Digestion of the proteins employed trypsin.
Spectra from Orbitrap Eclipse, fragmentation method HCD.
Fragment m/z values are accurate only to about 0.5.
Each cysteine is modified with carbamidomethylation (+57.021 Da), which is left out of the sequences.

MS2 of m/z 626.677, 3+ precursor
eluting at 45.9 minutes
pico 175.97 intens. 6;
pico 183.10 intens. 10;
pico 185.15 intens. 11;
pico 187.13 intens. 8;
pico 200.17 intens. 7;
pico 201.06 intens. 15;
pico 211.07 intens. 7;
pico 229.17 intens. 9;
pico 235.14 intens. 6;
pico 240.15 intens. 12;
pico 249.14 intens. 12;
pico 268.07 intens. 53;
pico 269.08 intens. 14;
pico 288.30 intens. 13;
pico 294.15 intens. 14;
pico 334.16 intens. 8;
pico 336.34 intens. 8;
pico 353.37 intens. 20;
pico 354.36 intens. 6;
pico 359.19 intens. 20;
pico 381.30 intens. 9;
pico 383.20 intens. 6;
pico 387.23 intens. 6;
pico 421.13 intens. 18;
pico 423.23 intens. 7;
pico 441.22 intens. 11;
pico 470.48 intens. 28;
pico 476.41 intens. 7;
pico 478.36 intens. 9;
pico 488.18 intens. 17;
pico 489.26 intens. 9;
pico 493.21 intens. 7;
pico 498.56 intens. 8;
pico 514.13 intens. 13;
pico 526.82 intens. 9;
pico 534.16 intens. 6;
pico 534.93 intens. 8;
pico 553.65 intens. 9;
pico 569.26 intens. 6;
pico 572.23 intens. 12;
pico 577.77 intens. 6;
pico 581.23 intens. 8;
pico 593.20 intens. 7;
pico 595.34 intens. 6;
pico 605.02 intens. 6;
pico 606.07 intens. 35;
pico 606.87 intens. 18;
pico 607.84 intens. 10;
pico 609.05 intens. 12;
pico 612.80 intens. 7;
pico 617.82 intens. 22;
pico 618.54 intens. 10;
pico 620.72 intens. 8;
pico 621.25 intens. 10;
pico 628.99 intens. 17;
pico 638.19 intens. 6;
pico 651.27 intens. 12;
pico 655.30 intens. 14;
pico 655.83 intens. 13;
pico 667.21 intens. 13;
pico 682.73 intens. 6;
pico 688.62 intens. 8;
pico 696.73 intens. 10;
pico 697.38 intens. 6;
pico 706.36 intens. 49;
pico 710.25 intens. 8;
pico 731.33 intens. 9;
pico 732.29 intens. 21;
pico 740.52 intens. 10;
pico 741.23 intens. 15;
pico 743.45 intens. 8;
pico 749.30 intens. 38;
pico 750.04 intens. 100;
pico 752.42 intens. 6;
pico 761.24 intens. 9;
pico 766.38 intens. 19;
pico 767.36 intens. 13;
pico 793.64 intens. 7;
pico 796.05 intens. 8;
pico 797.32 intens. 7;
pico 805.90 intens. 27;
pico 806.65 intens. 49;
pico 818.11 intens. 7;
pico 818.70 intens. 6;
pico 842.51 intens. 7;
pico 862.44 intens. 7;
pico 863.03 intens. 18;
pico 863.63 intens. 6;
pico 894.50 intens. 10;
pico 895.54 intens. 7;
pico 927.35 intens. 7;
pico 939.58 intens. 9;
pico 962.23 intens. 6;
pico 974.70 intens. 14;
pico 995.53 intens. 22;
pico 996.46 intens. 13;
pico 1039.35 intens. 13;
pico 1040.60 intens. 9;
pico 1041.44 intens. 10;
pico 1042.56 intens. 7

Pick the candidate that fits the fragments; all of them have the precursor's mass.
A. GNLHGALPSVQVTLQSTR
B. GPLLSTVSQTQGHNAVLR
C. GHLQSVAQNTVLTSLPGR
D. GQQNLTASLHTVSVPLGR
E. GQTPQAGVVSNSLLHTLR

Final answer: B, GPLLSTVSQTQGHNAVLR. b and y ion matches: 4 for A, 18 for B, 4 for C, 2 for D and 5 for E.

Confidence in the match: firm
Peak assignments: y2 at 288.30 | y3 at 387.23 | y5 at 572.23 | y7 at 766.38 | y8 at 894.50 | y9 at 995.53 | y9++ at 498.56 | y11++ at 606.07 | y12++ at 655.30 | y13++ at 706.36 | y14++ at 749.30 | y15++ at 805.90 | y16++ at 862.44 | b3 at 268.07 | b4 at 381.30 | b6 at 569.26 | b16++ at 796.05 | y4-NH3 at 441.22 | a3 at 240.15 | y8 isotope at 895.54 | y9 isotope at 996.46